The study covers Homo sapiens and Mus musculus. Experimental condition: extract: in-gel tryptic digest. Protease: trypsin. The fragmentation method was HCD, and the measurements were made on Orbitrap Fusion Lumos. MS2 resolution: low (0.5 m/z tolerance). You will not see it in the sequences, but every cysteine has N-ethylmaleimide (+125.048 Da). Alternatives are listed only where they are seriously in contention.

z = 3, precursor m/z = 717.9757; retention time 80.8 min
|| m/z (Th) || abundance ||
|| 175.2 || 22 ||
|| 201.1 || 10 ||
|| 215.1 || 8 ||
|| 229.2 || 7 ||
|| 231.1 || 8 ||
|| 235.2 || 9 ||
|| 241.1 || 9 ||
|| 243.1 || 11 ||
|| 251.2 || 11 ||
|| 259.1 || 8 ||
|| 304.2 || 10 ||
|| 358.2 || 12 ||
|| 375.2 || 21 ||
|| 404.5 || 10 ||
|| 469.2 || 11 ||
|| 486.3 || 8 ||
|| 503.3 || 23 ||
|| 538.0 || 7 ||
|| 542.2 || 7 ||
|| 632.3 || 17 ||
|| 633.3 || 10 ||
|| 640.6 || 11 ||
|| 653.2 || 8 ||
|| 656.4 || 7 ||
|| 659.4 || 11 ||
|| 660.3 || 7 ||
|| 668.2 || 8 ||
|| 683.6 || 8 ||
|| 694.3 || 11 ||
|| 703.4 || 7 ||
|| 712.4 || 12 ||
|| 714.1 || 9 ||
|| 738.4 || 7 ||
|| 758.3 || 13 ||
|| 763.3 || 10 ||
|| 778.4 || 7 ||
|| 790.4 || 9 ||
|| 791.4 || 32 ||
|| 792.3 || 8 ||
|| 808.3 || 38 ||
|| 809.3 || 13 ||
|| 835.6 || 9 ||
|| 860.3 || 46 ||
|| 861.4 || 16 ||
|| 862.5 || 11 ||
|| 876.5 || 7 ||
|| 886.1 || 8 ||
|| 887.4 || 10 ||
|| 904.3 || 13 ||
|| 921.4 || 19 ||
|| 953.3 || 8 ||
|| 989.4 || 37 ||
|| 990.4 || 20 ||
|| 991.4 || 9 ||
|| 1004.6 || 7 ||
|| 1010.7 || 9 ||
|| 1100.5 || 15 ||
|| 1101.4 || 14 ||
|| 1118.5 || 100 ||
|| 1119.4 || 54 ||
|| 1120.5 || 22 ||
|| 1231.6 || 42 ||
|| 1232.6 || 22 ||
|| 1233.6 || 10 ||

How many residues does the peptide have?
A total of 17 residues.

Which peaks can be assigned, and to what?
y1	175.2
y2	304.2
y3	375.2
y4	503.3
y5	632.3
y6	860.3
y7	989.4
y8	1118.5
y9	1231.6
b2	251.2
b6	694.3
b7	808.3
b8	921.4
y3-NH3	358.2
y4-NH3	486.3
y8-H2O	1100.5
b7-H2O	790.4
b7-NH3	791.4
b8-NH3	904.3
prec-H2O+++	712.4
b7-NH3 13C	792.3
b7 13C	809.3
y6 13C	861.4
y7 13C	990.4
y8-H2O 13C	1101.4
y8 13C	1119.4
y9 13C	1232.6

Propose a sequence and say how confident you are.
YSEEANNLIEECEQAER (very strong, 99%)

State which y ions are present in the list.
y1, y2, y3, y4, y5, y6, y7, y8 and y9.

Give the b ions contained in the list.
b2, b6, b7 and b8.

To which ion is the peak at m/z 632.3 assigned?
m/z 632.3 represents y5, namely the last 5 residues (EQAER), charge 1+.